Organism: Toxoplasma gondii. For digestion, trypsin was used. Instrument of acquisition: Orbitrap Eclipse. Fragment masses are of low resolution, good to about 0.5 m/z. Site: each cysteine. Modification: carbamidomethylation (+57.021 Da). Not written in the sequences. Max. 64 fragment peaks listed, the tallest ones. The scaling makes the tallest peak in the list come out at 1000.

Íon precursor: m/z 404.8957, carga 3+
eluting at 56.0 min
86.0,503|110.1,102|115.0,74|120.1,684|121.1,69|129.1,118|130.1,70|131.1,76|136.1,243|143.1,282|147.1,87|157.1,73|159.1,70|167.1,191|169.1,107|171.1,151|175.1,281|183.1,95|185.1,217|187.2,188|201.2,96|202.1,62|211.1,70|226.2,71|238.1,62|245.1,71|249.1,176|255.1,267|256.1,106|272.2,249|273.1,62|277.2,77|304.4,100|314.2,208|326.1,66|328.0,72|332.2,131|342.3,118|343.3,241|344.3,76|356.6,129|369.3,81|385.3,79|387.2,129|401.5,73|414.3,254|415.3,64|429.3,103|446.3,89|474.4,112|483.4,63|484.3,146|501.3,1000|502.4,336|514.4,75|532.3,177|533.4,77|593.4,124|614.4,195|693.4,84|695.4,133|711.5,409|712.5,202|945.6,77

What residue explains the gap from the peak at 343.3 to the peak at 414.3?
It works out to 71.0, which fits alanine (A) (residue mass 71.0).

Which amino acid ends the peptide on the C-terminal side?
Residue: arginine (R).

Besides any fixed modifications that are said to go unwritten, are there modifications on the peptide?
No modification to report.

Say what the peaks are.
y1 +R 175.1, y2 +P 272.2, y3 +A 343.3, y4 +A 414.3, y5 +S 501.3, y6 +L 614.4, y7 +P 711.5, y9 +SF 945.6, b2 +VA 171.1, y1-H2O 157.1, y2-NH3 255.1, y5-H2O 483.4, y7-H2O 693.4, a2 143.1, b7²⁺ or y7²⁺ 356.6, b5-H2O or y5-NH3 484.3, imm(L/I) 86.0, imm(F) 120.1, y4 iso1 415.3

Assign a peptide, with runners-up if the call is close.
VAPSFPLSAAPR (99%)

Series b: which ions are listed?
b2.

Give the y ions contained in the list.
y1, y2, y3, y4, y5, y6, y7 and y9.

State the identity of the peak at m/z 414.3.
m/z 414.3, ion y4, the last 4 residues (AAPR), charge 1+.

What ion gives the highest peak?
It is y5 at m/z 501.3: the last 5 residues (SAAPR), charge 1+.